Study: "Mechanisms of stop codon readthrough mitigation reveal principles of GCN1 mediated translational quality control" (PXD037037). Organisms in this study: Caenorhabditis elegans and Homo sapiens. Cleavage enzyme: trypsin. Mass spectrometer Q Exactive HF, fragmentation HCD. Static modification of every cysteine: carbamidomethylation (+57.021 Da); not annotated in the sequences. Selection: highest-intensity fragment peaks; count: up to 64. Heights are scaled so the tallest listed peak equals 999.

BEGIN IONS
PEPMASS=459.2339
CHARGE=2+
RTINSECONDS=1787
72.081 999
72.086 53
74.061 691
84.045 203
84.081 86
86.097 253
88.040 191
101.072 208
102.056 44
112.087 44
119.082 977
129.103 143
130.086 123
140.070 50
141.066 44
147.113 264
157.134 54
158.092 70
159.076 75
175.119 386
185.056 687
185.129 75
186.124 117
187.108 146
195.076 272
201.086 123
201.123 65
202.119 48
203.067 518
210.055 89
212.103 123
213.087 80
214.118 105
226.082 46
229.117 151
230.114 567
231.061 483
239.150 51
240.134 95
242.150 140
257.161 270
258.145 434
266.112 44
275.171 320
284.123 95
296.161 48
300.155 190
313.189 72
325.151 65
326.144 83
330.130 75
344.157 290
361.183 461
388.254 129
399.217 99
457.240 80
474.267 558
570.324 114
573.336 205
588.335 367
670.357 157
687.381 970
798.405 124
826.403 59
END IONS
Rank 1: DDVEAIQK
Assignment confidence: 0.95
Molecular formula: C38H64N10O16
Calculated mass: 916.4502 Da
Backbone bonds with an ion: 5 of 7
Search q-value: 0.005
Order not fixed by the main ion series: E4-A5
Annotated peaks:
72.08,V immonium
203.07,a2+
231.06,b2+
258.15,y2-NH3+
588.34,y5+
275.17,y2+
257.16,y2-H2O+
147.11,y1+
86.10,L/I immonium
101.07,Q immonium
84.05,E-H2O immonium
88.04,a1+
300.16,internal VEA
129.10,y1-H2O+
388.25,y3+
130.09,y1-NH3+
570.32,y5-H2O+
84.08,K-NH3 immonium
330.13,b3+
313.19,internal AIQ
102.06,E immonium
Probably mixed in: TQNVLGER [z=2] - y1+ 175.12, b2+ 230.11, b3+ 344.16, y3+ 361.18, y4+ 474.27, y5+ 573.34, y6+ 687.38